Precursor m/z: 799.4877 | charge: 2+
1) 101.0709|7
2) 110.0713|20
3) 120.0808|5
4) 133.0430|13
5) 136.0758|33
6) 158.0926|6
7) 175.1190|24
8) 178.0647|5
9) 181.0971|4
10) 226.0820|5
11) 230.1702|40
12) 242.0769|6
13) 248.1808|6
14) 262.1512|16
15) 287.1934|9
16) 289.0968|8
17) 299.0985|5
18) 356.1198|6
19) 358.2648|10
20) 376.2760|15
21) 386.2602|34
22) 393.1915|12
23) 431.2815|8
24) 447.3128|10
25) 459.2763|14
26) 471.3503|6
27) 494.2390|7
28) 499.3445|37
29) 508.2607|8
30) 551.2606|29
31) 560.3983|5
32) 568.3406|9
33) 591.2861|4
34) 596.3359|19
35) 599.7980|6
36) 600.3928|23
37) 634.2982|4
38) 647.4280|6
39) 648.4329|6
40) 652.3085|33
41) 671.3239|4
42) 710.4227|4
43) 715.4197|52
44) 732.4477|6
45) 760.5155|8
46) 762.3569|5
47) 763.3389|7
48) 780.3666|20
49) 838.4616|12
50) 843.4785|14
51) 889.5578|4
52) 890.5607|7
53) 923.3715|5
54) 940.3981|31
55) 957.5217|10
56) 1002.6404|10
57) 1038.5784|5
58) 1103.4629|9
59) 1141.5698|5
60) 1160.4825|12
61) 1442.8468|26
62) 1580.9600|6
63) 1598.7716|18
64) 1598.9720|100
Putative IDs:
- [TMT6plex]-TGAHLELSLAK[TMT6plex]	very high, 99%
Mods: a TMT 6/10/11-plex tag on the N-terminus and a TMT 6/10/11-plex tag on K11
Share of listed intensity explained: 22%
Cleavages seen: 8 of 10
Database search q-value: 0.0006
Protein's organism: Homo sapiens
Fragment ions:
110.07  Imm-H
230.17  cleaved tag
358.26  y1-H2O
376.28  y1
431.28  a3
447.31  y2
459.28  b3
560.40  y3
568.34  a4
596.34  b4
647.43  y4
760.52  y5
838.46  b6
889.56  y6
1002.64  y7
1038.58  b8

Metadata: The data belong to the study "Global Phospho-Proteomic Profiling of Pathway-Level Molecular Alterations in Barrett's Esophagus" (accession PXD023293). This one is from Homo sapiens. Sample conditions: material: esophageal biopsy; multiplexed: Barrett's esophagus, paired adjacent normal and non-Barrett's control biopsies. Proteolytic enzyme: trypsin. Instrument of acquisition: Q Exactive HF-X. The peak lists were processed by MaxQuant, which moves fragments of known charge to their 1+ m/z.